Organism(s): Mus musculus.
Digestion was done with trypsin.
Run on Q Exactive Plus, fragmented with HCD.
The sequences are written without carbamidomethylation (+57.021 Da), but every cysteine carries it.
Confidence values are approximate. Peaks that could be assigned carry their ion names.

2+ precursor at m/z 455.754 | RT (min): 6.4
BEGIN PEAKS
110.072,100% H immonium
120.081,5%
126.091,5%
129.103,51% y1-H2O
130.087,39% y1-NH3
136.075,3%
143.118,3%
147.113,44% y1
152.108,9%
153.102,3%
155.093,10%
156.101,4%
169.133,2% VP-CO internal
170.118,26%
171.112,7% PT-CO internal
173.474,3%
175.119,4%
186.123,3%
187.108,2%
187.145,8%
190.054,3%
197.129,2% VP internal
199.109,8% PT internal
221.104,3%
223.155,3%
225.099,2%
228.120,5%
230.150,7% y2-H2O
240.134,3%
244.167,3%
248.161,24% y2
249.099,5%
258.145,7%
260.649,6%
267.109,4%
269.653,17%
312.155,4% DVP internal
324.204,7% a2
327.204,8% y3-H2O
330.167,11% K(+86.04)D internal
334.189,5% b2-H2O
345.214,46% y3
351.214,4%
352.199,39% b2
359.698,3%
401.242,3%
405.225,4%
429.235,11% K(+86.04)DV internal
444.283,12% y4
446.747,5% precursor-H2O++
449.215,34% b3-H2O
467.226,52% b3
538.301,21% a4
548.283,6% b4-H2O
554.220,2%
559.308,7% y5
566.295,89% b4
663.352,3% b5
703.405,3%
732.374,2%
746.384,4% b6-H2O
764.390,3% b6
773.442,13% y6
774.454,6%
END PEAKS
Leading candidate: HK(+86.04)DVPTK
Assignment confidence: 90%
Monoisotopic mass: 909.4920 Da | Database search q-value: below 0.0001 | Observed mass: 909.493 Da | Residues whose order the peaks leave open: none